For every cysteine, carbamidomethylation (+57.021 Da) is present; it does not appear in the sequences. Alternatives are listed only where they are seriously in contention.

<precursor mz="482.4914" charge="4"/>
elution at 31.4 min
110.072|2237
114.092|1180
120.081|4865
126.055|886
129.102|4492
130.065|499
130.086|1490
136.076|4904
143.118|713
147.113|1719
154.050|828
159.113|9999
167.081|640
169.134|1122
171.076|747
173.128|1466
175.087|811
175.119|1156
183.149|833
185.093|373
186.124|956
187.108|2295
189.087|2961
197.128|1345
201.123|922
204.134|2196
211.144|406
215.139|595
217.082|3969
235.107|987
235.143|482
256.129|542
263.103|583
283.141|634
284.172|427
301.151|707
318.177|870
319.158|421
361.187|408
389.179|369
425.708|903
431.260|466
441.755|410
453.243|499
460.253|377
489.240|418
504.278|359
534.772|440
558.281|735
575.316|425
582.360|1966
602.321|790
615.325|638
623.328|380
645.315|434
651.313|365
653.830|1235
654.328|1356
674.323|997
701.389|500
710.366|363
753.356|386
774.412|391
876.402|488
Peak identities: 175.119 (y1+), 504.278 (y4+), 575.316 (y5+), 653.830 (y11++), 774.412 (y13++), 558.281 (y5-NH3+), 645.315 (y11-NH3++), 136.076 (immonium Y), 654.328 (y11++ M+1)
Matches:
1. YSEIKPYGLDWAELSR: 0.65
2. DSLRMAIMVQSPMFDGK via the M+1 peak: 0.10
Measured neutral mass: 1925.936 Da

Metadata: The material is from Homo sapiens. The sample: strain: HEK293T; material: cells; genotype: overexpression of Flag-CaMKK2; treatment: pull-down with bait Flag-CaMKK2; extract: anti-Flag immunoprecipitate. Digested with trypsin. Fragment spectra were generated by HCD and measured on Q Exactive.